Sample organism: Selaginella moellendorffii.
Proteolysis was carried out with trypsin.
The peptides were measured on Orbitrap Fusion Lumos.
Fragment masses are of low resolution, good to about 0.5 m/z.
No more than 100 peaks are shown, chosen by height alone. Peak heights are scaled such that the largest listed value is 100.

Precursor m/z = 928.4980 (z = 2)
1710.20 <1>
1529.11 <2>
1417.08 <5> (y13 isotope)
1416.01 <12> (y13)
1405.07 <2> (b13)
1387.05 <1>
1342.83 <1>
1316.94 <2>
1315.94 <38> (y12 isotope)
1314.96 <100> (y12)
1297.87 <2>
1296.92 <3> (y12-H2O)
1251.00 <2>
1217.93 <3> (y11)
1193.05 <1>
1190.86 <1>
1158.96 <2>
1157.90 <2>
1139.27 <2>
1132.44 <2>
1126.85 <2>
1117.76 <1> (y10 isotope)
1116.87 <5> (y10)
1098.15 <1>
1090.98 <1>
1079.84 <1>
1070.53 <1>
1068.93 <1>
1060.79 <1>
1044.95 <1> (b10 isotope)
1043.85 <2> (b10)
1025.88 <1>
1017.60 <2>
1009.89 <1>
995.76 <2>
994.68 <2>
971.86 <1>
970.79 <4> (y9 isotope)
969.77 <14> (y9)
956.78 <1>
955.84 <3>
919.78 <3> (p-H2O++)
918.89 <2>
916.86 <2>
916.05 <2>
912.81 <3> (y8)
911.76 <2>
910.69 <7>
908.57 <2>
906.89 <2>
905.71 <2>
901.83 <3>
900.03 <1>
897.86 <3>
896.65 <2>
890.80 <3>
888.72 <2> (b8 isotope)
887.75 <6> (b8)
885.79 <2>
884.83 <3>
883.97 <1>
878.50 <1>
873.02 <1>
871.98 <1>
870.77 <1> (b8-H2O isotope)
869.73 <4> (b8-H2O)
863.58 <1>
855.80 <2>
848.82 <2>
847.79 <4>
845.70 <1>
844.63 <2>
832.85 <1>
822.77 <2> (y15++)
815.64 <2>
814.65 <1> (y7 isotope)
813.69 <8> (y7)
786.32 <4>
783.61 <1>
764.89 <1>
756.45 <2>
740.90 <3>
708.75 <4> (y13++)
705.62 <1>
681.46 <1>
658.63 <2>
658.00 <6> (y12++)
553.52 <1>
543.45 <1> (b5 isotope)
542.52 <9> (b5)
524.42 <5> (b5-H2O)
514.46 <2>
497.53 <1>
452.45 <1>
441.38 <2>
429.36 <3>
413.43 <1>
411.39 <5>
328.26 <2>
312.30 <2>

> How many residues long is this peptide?
The peptide is 17 residues long.

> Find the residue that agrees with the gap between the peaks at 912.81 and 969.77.
The difference is 56.96, which corresponds to glycine (G), residue mass 57.02.

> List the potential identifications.
#1 VIDLTPTFGVM(+15.99)LTSAFK (confidence 99%)

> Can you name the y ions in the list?
y7, y8, y9, y10, y11, y12, y13 and y15.

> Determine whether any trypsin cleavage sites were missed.
No site was missed.